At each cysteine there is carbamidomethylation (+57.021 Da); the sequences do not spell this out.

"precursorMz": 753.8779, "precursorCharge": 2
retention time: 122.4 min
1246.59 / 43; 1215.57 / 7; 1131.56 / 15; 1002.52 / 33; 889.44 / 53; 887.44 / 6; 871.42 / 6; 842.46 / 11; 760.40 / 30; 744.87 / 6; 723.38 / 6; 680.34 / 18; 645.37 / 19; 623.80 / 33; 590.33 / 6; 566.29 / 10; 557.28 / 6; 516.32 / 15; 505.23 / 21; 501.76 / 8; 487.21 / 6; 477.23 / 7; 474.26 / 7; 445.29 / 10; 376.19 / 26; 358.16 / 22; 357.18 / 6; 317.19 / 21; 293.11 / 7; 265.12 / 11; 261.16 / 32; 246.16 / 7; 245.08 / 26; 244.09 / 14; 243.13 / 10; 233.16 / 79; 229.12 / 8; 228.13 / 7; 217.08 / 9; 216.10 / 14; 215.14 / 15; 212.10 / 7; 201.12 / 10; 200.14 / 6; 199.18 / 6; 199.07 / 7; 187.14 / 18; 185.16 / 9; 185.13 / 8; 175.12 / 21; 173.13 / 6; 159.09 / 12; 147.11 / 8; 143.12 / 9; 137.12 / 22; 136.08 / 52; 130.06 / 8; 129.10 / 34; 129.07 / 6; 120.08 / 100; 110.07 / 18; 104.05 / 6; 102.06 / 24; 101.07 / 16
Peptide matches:
* FLDELEDEAKAAR: very high, 99%
Calculated mass: 1505.7362 Da
Precursor error: +3.4 ppm
Matched intensity: 68%
Cleavages seen: 12 of 12
Protein: Cytochrome c oxidase assembly factor 3 homolog, mitochondrial (COA3, Q9Y2R0)
Position in protein: 84-96
Measured neutral mass: 1505.741 Da
Fragment ions:
1246.59 / 43 [y11+]; 1215.57 / 7 [unassigned]; 1131.56 / 15 [y10+]; 1002.52 / 33 [y9+]; 889.44 / 53 [y8+]; 887.44 / 6 [unassigned]; 871.42 / 6 [y8-H2O+]; 842.46 / 11 [unassigned]; 760.40 / 30 [y7+]; 744.87 / 6 [parent-H2O++]; 723.38 / 6 [unassigned]; 680.34 / 18 [y12++]; 645.37 / 19 [y6+]; 623.80 / 33 [y11++]; 590.33 / 6 [unassigned]; 566.29 / 10 [y10++]; 557.28 / 6 [y10-H2O++]; 516.32 / 15 [y5+]; 505.23 / 21 [b4+]; 501.76 / 8 [y9++]; 487.21 / 6 [unassigned]; 477.23 / 7 [a4+]; 474.26 / 7 [unassigned]; 445.29 / 10 [y4+]; 376.19 / 26 [b3+]; 358.16 / 22 [int LDE]; 357.18 / 6 [unassigned]; 317.19 / 21 [y3+]; 293.11 / 7 [unassigned]; 265.12 / 11 [unassigned]; 261.16 / 32 [b2+]; 246.16 / 7 [y2+]; 245.08 / 26 [int DE]; 244.09 / 14 [unassigned]; 243.13 / 10 [int EL]; 233.16 / 79 [a2+]; 229.12 / 8 [int LD]; 228.13 / 7 [unassigned]; 217.08 / 9 [int DE-CO]; 216.10 / 14 [unassigned]; 215.14 / 15 [int EL-CO]; 212.10 / 7 [unassigned]; 201.12 / 10 [int LD-CO]; 200.14 / 6 [int AK]; 199.18 / 6 [unassigned]; 199.07 / 7 [unassigned]; 187.14 / 18 [unassigned]; 185.16 / 9 [unassigned]; 185.13 / 8 [unassigned]; 175.12 / 21 [y1+]; 173.13 / 6 [unassigned]; 159.09 / 12 [unassigned]; 147.11 / 8 [unassigned]; 143.12 / 9 [unassigned]; 137.12 / 22 [unassigned]; 136.08 / 52 [unassigned]; 130.06 / 8 [unassigned]; 129.10 / 34 [unassigned]; 129.07 / 6 [unassigned]; 120.08 / 100 [imm(F)]; 110.07 / 18 [unassigned]; 104.05 / 6 [unassigned]; 102.06 / 24 [imm(E)]; 101.07 / 16 [unassigned]

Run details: Source species: Homo sapiens. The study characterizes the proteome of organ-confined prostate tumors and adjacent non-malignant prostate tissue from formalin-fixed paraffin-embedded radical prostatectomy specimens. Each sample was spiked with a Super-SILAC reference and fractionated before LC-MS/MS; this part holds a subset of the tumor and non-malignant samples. The sample: material: prostate tissue (FFPE radical prostatectomy); extract: whole cell protein extract, SAX fractionated; method: Super-SILAC spike-in reference, Q Exactive. Peptides were generated by digestion with trypsin. The technique used to fragment the peptides was HCD.